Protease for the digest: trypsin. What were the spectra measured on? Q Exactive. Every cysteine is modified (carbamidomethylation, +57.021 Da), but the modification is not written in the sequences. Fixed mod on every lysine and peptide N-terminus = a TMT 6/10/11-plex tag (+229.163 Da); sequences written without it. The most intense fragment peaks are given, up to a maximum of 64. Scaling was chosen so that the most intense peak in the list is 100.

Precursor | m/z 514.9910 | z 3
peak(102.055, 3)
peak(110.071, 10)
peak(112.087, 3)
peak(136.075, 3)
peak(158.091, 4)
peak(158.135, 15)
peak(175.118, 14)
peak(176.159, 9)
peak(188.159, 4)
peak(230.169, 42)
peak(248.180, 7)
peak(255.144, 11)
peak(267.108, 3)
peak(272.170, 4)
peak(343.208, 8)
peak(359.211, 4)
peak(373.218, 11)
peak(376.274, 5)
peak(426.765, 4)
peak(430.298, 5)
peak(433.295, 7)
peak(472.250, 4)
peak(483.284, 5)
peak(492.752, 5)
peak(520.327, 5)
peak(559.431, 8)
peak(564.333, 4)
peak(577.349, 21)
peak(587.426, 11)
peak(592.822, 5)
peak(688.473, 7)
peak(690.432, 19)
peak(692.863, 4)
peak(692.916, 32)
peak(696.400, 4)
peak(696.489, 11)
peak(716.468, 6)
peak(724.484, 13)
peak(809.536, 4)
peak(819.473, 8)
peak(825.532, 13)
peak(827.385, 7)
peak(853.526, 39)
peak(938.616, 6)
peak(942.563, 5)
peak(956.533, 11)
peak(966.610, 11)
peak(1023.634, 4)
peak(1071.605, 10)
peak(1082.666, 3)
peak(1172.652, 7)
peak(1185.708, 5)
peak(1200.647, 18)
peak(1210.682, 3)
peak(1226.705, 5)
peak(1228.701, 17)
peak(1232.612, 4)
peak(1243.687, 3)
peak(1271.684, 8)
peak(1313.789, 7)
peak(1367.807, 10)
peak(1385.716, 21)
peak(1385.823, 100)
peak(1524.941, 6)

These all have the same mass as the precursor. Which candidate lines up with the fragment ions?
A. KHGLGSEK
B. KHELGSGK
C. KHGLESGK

B, sequence KHELGSGK. Matched b and y ions by option: 5 for A, 12 for B and 8 for C.

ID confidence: high
Peak identities:
376.274  y1
433.295  y2
520.327  y3
577.349  y4
690.432  y5
819.473  y6
956.533  y7
587.426  b1
724.484  b2
853.526  b3
966.610  b4
1023.634  b5
559.431  a1
696.489  a2
825.532  a3
938.616  a4
102.055  immonium E
110.071  immonium H
230.169  whole tag